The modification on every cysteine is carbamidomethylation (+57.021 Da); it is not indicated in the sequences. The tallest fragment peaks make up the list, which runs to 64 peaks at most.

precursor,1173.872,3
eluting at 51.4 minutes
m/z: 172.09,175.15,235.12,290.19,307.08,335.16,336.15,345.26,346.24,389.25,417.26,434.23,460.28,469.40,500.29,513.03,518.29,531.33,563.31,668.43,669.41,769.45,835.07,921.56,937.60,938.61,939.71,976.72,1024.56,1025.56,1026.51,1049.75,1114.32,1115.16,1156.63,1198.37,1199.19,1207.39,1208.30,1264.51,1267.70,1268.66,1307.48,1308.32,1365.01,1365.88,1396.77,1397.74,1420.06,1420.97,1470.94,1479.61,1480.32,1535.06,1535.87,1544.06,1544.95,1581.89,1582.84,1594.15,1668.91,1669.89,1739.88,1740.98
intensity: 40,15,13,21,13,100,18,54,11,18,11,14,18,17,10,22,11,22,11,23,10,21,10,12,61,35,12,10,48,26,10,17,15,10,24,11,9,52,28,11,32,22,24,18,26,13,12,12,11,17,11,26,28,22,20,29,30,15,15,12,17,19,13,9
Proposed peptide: GNYVETQDSIWEEQTASGQEGWSPATHADGLR, 99%
Elemental formula: C150H219N43O56
Bond coverage: 22 of 31
Source protein: Uncharacterized protein (30M24.380, Q586P5)
Protein positions: 842-873
Organism: Trypanosoma brucei
Peak identities:
m/z 172.09: b2
m/z 175.15: y1
m/z 307.08: a3
m/z 335.16: b3
m/z 345.26: y3
m/z 417.26: b4-NH3
m/z 434.23: b4
m/z 460.28: y4
m/z 469.40: y9²⁺
m/z 513.03: y10²⁺
m/z 531.33: y5
m/z 563.31: b5
m/z 668.43: y6
m/z 669.41: y6 M+1
m/z 769.45: y7
m/z 835.07: y16²⁺
m/z 937.60: y9
m/z 938.61: y9 M+1
m/z 1024.56: y10
m/z 1025.56: y10 M+1
m/z 1049.75: y20²⁺
m/z 1114.32: y21²⁺
m/z 1207.39: y22²⁺
m/z 1267.70: y12
m/z 1268.66: y12 M+1
m/z 1307.48: y24²⁺
m/z 1365.01: y25²⁺
m/z 1396.77: y13
m/z 1397.74: y13 M+1
m/z 1479.61: y27²⁺
m/z 1544.06: y28²⁺
m/z 1581.89: y15
m/z 1582.84: y15 M+1
m/z 1668.91: y16
m/z 1669.89: y16 M+1
m/z 1739.88: y17
m/z 1740.98: y17 M+1

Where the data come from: Sample source (organism): Trypanosoma brucei. Conditions of this sample: strain: procyclic form 29-13; material: mitochondrial extract; extract: streptavidin pulldown of biotinylated proteins; genotype: RESC8-TurboID, RESC14 RNAi. Cleavage enzyme: trypsin. The peptide ions were fragmented by HCD; the mass spectrometer was Orbitrap Fusion Lumos. MS2 resolution: low (0.5 m/z tolerance).